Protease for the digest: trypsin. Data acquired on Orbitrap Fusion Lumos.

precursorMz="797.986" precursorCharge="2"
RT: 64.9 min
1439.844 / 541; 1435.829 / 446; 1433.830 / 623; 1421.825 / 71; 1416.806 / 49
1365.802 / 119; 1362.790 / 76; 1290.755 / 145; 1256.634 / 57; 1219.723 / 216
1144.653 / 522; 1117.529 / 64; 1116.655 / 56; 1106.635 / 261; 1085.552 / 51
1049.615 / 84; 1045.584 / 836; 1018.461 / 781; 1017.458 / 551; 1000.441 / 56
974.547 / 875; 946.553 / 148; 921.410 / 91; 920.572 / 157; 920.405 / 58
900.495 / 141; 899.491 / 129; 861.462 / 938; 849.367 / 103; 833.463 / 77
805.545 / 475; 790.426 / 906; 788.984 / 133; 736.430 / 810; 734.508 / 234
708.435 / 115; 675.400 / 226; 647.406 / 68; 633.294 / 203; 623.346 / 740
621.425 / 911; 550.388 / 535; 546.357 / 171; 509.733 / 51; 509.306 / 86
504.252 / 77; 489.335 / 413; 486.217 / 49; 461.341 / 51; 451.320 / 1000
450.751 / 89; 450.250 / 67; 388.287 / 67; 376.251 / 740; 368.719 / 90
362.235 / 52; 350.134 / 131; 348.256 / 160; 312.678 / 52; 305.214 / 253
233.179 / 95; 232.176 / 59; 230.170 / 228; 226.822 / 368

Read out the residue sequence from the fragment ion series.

The precursor at m/z 797.986, charge 2+, has a neutral mass of 1593.957 Da.

Starting from water plus a proton (19.018), the y series reads from the C-terminus:
y1 451.320: +432.302 = K(+304.21)
y2 550.388: +99.068 = V
y3 621.425: +71.037 = A
y4 734.508: +113.083 = L/I
y5 805.545: +71.037 = A
y6 920.572: +115.027 = D
y7 1049.615: +129.043 = E
y8 1106.635: +57.020 = G
y9 1219.723: +113.088 = L/I
Difference between MH+ and the last y ion: 375.24 = A with the terminal +304.21

We read the b series from the N-terminus, starting from a proton (1.007):
b1 376.251: +375.244 = A with the terminal +304.21
b2 489.335: +113.084 = L/I
b3 546.357: +57.022 = G
b4 675.400: +129.043 = E
b5 790.426: +115.026 = D
b6 861.462: +71.036 = A
b7 974.547: +113.085 = L/I
b8 1045.584: +71.037 = A
b9 1144.653: +99.069 = V
Delta (MH+ - H2O - last b): 432.30 = K(+304.21)

Calculated mass 1593.959 Da; matched peptide [+304.2071]-ALGEDAIAVK[+304.2071]. These steps cannot tell L from I.

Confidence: 0.99
What each peak is: 451.32 -> y1, 861.46 -> b6, 621.43 -> y3, 790.43 -> b5, 974.55 -> b7, 1045.58 -> b8, 376.25 -> b1, 550.39 -> y2, 1144.65 -> b9, 805.55 -> y5, 489.34 -> b2, 1106.64 -> y8, 305.21 -> tag ion, 734.51 -> y4, 675.40 -> b4, 1219.72 -> y9, 546.36 -> b3, 348.26 -> a1, 920.57 -> y6, 946.55 -> a7, 788.98 -> precursor-H2O^2, 1049.62 -> y7, 833.46 -> a6, 647.41 -> a4, 1116.66 -> a9, 461.34 -> a2
Likely co-fragmented peptide: [+304.2071]-GFNIYADSTVPATDESQNR, 3+, precursor 797.06. Ions: 504.25 -> y4, 509.31 -> b2, 623.35 -> b3, 633.29 -> y5, 736.43 -> b4, 849.37 -> y7, 899.49 -> b5, 920.41 -> y8, 1017.46 -> y9, 1085.55 -> b7